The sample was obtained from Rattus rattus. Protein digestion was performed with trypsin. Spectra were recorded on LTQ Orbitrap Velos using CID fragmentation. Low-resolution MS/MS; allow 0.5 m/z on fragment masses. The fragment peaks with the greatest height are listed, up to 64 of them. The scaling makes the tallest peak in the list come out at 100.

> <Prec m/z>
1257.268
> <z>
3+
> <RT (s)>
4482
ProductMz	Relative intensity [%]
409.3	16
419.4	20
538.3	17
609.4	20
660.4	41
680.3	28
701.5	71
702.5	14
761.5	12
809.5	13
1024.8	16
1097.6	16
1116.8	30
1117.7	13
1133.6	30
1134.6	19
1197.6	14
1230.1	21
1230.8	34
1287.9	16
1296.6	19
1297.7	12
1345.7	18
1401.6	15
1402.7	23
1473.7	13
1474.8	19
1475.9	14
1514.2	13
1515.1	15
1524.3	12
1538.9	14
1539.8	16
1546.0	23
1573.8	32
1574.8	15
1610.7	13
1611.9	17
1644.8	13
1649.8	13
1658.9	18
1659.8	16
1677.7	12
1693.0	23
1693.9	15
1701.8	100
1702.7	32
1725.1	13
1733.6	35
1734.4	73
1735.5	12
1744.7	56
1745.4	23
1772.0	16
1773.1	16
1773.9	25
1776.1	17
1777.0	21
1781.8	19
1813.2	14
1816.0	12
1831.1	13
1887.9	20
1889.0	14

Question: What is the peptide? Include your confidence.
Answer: [iTRAQ8plex]-NLQTC[Carbamidomethyl]M[Oxidation]EVLEALC[Carbamidomethyl]GGSLGDC[Carbamidomethyl]K[iTRAQ8plex]EAAEAYR (high)

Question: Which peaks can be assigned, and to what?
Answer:
- y9²⁺, 701.5
- b3, 660.4
- y11, 1573.8
- y18²⁺, 1116.8
- y6, 680.3
- y13, 1773.9
- b22²⁺, 1546.0
- b1, 419.4
- y5, 609.4
- y15, 1887.9
- b8, 1296.6
- y4, 538.3
- y16²⁺, 1024.8
- y3, 409.3
- b10 M+1, 1539.8
- y11 M+1, 1574.8
- y9, 1401.6
- y15 M+1, 1889.0
- b7, 1197.6
- b10, 1538.9
- y14, 1831.1
- y26-H2O²⁺, 1610.7
- y7, 809.5
- b8 M+1, 1297.7
- b4, 761.5

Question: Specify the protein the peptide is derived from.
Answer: N(alpha)-acetyltransferase 15, NatA auxiliary subunit (Naa15, D3ZD89, Rattus norvegicus), residues 797 to 824 (shared; other genes: 1).